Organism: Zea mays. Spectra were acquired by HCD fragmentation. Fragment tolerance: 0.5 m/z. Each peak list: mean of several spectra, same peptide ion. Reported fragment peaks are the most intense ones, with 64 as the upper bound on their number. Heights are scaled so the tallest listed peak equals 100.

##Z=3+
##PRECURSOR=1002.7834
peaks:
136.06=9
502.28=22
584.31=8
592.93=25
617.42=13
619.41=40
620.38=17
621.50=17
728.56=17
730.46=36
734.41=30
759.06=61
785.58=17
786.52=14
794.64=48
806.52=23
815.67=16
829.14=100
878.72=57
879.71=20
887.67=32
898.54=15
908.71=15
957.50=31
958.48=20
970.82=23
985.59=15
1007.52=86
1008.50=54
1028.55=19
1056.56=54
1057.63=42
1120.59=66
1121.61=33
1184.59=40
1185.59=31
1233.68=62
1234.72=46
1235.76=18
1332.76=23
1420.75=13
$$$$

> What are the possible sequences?
LHFHDC(+57.02)FVQGC(+57.02)DASVLIDSADGNTAEK (almost certain)

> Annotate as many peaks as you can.
592.93,b9^2
617.42,y12^2
619.41,y6
620.38,y6 isotope
621.50,b10^2
734.41,y7
759.06,b12^2
785.58,b13-H2O^2
794.64,b13^2
829.14,b14-H2O^2
887.67,b15^2
957.50,b7
958.48,b7 isotope
1007.52,y10
1008.50,y10 isotope
1028.55,a8
1056.56,b8
1057.63,b8 isotope
1120.59,y11
1121.61,y11 isotope
1184.59,b9
1185.59,b9 isotope
1233.68,y12
1234.72,y12 isotope
1332.76,y13

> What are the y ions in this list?
y6, y7, y10, y11, y12 and y13.

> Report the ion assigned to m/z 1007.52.
m/z 1007.52 is assigned as y10, that is, the last 10 residues (DSADGNTAEK), charge 1+.